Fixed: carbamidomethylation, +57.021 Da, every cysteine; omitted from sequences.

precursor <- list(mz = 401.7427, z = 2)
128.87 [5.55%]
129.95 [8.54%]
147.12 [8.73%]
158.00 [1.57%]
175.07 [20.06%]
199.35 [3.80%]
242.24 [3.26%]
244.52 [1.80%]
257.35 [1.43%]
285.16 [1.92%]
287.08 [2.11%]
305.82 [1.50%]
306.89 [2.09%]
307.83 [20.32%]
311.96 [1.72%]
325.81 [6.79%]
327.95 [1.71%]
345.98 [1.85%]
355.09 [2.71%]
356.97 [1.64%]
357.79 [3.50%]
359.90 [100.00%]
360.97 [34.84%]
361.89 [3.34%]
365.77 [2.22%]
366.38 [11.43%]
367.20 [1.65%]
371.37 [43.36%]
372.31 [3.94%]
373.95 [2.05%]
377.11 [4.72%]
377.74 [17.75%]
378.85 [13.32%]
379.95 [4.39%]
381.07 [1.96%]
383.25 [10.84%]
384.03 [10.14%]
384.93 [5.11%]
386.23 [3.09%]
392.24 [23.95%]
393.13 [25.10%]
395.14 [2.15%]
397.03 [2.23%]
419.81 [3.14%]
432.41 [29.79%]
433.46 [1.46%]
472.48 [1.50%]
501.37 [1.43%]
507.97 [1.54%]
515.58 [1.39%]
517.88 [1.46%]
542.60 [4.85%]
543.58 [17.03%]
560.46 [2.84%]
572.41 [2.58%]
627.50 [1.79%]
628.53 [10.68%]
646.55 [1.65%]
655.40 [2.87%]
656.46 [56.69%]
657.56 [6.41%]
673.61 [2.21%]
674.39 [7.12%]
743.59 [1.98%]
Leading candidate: KIETVGR
ID confidence: 35%
Not ruled out: KIEGSLR - 5%; KIEGSIR - 5%
Peaks accounted for (first sequence): b2+ (242.24); b3+ (371.37); b3+ M+1 (372.31); precursor-H2O++ (393.13); y4+ (432.41); y4+ M+1 (433.46); b6+ (628.53); y6-H2O+ (656.46)

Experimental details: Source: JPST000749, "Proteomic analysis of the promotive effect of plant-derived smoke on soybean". Conditions of this sample: organism: Glycine max (soybean). Enzyme: trypsin. Run on LTQ Orbitrap. Fragment m/z values are accurate only to about 0.5.